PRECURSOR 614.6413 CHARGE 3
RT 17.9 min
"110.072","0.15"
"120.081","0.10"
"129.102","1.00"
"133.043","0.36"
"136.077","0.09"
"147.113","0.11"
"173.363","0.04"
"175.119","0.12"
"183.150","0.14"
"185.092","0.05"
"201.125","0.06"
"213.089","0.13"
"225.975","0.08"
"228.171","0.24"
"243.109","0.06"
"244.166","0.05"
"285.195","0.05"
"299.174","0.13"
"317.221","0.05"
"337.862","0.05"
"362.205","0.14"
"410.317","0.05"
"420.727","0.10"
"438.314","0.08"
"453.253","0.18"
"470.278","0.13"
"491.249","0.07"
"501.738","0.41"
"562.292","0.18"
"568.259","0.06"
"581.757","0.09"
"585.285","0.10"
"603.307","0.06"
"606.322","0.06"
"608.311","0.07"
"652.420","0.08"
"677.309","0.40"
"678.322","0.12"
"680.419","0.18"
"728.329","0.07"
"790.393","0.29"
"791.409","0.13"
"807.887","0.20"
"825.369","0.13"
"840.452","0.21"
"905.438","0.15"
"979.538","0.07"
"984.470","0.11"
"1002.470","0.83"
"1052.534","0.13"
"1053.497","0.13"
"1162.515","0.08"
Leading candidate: KVPLGGQC[Carbamidomethyl]PDLDAESQK (0.99)
Theoretical neutral mass: 1840.8989 Da; Precursor error: +1.7 ppm; Share of listed intensity explained: 73%; Bond coverage: 11 of 16; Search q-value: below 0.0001; Precursor neutral mass: 1840.902 Da
Explained peaks: 129.10 -> y1-H2O, 133.04 -> imm C(cam), 147.11 -> y1, 185.09 -> int. PD-CO, 213.09 -> int. PD, 228.17 -> b2, 243.11 -> int. GGQ, 362.21 -> y3, 410.32 -> a4, 420.73 -> b8^2+, 438.31 -> b4, 453.25 -> int. PLGGQ, 491.25 -> y4, 501.74 -> y9^2+, 562.29 -> y5, 581.76 -> y10^2+, 652.42 -> a7, 677.31 -> y6, 680.42 -> b7, 790.39 -> y7, 807.89 -> y15^2+, 840.45 -> b8, 905.44 -> y8, 984.47 -> y9-H2O, 1002.47 -> y9, 1052.53 -> b10, 1162.52 -> y10

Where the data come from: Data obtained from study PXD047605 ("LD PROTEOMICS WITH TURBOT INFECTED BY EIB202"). Taxonomy: Scophthalmus maximus. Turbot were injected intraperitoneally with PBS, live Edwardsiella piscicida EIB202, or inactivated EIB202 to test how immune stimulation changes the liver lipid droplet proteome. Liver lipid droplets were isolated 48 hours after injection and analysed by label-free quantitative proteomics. Sample details: material: liver lipid droplets; time: 48 hours post-injection; treatment: PBS injection (control). The proteins underwent trypsin digestion. Note that the data were acquired on Q Exactive HF with HCD fragmentation.